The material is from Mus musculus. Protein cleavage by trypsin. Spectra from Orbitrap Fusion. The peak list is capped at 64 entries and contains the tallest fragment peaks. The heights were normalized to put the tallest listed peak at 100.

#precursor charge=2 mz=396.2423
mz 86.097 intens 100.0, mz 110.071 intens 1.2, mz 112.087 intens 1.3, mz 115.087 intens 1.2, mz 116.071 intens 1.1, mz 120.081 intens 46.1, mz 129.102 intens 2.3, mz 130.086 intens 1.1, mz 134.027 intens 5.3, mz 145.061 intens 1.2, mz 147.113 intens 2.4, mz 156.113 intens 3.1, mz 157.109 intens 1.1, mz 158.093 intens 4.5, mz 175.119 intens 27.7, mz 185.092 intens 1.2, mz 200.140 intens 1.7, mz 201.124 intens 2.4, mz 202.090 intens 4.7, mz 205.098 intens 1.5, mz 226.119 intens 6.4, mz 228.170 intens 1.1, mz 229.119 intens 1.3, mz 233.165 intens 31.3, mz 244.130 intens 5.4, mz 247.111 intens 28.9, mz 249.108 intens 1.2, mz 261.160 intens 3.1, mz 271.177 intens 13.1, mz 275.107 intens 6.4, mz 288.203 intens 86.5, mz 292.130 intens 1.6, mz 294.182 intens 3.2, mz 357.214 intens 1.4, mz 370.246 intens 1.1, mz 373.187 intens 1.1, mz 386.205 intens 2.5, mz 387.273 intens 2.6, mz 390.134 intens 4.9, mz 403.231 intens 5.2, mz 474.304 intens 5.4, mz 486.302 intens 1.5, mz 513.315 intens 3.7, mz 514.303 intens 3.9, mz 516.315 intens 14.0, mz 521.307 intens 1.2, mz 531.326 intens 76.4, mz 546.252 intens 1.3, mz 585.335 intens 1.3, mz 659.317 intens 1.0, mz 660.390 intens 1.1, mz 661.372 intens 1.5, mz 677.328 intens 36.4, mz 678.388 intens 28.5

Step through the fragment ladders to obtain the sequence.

With a charge of 2+, the precursor at m/z 396.2423 amounts to 790.470 Da as a neutral molecule.

y ladder as read from the C-terminus, with water plus a proton (19.018) as the base:
y1 175.119: +156.101 = R
y2 288.203: +113.084 = L/I
y3 387.273: +99.070 = V
y4 474.304: +87.031 = S
y5 531.326: +57.022 = G
y6 678.388: +147.062 = F
Delta mass, final y ion to intact peptide (MH+): 113.09 = L/I

The assignment is LFGSVLR, and calculation gives its mass as 790.470 Da. The ladders do not distinguish L from I.

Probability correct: 99%
Peak identities: [(86.097, "imm(L/I)"), (288.203, "y(2)"), (531.326, "y(5)"), (120.081, "imm(F)"), (233.165, "a(2)"), (678.388, "y(6)"), (175.119, "y(1)"), (271.177, "y(2)-NH3"), (226.119, "internal GSV-H2O"), (244.130, "internal GSV"), (474.304, "y(4)"), (158.093, "y(1)-NH3"), (514.303, "y(5)-NH3"), (513.315, "y(5)-H2O"), (261.160, "b(2)"), (387.273, "y(3)"), (292.130, "internal FGS"), (205.098, "internal FG"), (661.372, "y(6)-NH3"), (357.214, "internal GSVL"), (112.087, "imm(R-NH3)"), (145.061, "internal GS"), (157.109, "y(1)-H2O"), (660.390, "y(6)-H2O"), (370.246, "y(3)-NH3")]